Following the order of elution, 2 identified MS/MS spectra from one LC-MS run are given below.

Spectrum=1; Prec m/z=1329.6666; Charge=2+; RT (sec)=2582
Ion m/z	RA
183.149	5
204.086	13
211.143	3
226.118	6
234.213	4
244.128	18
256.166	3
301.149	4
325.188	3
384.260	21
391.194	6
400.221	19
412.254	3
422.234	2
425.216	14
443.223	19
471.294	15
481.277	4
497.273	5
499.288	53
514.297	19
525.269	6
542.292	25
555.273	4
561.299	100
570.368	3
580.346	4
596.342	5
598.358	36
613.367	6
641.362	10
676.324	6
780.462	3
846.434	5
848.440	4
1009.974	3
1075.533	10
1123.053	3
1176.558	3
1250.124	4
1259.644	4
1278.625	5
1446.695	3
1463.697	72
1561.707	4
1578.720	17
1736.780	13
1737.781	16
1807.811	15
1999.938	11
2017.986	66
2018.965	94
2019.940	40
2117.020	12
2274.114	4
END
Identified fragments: 183.15 (internal-PL-CO) | 211.14 (internal-PL) | 244.13 (internal-DK) | 256.17 (internal-GVV) | 301.15 (internal-DKG) | 384.26 (internal-KGVV) | 391.19 (y3) | 400.22 (internal-DKGV) | 425.22 (b4-H2O) | 443.22 (b4) | 514.30 (a5) | 525.27 (b5-NH3) | 542.29 (b5) | 555.27 (internal-PLAGTD) | 561.30 (y5) | 613.37 (a6) | 641.36 (b6) | 676.32 (y6) | 846.43 (y8) | 1075.53 (y10) | 1250.12 (y25-NH3++) | 1259.64 (y12-H2O) | 1463.70 (y14) | 1561.71 (y15-NH3) | 1578.72 (y15) | 1736.78 (y17) | 1737.78 (y17 isotope) | 1807.81 (y18) | 1999.94 (y20-H2O) | 2017.99 (y20) | 2117.02 (y21)
Top candidate: [Carbamyl]-VDKGVVPLAGTDGETTTQGLDGLSER 0.90
Formula: C110H184N32O44; Precursor error: +1.6 ppm; Share of listed intensity explained: 63%

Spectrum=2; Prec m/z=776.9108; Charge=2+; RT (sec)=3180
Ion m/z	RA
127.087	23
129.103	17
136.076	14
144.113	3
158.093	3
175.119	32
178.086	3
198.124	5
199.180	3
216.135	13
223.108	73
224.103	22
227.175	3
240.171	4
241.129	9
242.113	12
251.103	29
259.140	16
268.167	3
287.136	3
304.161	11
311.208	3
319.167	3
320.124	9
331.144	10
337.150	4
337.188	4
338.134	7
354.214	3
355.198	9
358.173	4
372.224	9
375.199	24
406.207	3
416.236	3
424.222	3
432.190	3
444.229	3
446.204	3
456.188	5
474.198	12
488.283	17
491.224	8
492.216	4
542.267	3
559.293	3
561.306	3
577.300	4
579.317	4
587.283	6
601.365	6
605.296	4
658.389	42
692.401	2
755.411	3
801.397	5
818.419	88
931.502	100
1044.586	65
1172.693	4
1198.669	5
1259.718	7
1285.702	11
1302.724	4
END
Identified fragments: 136.08 (immonium Y) | 158.09 (y1-NH3) | 175.12 (y1) | 199.18 (internal-LL-CO) | 223.11 (a2) | 227.18 (internal-LL) | 241.13 (internal-SK[Carbamyl]-H2O) | 251.10 (b2) | 259.14 (internal-SK[Carbamyl]) | 287.14 (y2-NH3) | 304.16 (y2) | 320.12 (b3-H2O) | 331.14 (internal-LC[Carbamidomethyl]G) | 338.13 (b3) | 354.21 (internal-SK[Carbamyl]L-H2O) | 358.17 (y3-NH3) | 372.22 (internal-SK[Carbamyl]L) | 375.20 (y3) | 444.23 (internal-LLC[Carbamidomethyl]G) | 488.28 (y4) | 491.22 (b4-H2O) | 601.37 (y5) | 605.30 (b5-NH3) | 658.39 (y6) | 801.40 (y7-NH3) | 818.42 (y7) | 931.50 (y8) | 1044.59 (y9) | 1198.67 (y10-NH3) | 1285.70 (y11-NH3) | 1302.72 (y11)
Top candidate: SYSK[Carbamyl]LLC[Carbamidomethyl]GLLAER 0.95
Formula: C67H113N19O21S; Precursor error: -0.6 ppm; Share of listed intensity explained: 76%

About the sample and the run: Taxonomy: Homo sapiens. Sample details: material: lung tissue; clinical group: lung squamous cell carcinoma tumor; method: label-free LC-MS/MS, Q Exactive, basic reversed-phase fractionation; fraction: bRPLC fraction 12. Digestion of the proteins employed trypsin. Peptides were fragmented with HCD.